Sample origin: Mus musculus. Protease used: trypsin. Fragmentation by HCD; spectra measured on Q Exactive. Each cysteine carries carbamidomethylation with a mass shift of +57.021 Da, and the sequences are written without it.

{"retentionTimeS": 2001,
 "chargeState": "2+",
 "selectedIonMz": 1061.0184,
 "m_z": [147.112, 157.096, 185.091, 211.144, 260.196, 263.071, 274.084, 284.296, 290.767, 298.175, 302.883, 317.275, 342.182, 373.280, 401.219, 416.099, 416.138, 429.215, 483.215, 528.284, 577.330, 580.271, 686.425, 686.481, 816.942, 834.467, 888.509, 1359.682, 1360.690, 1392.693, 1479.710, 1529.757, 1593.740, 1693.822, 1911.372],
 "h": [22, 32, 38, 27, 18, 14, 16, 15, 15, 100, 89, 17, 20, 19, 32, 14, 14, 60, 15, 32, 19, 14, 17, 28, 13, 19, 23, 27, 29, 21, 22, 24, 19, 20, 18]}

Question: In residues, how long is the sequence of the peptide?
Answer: Its length is 18 residues.

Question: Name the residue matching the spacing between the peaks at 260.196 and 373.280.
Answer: The gap is 113.084, which matches leucine or isoleucine (L/I), residue mass 113.084.

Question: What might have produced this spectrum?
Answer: SPLMVNSNYYAM[Oxidation]DFVLIK 99%

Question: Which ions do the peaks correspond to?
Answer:
ion	m/z
b3	298.175
b4	429.215
b2	185.091
a4	401.219
b5	528.284
a2	157.096
internal PL	211.144
y13-CH4SO	1529.757
y8-CH4SO	888.509
y1	147.112
y12	1479.710
y11	1392.693
internal PLM	342.182
y3	373.280
y13	1593.740
y2	260.196

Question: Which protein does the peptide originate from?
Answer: Carnitine O-palmitoyltransferase 1, muscle isoform (Cpt1b, Q924X2), residues 248 to 265.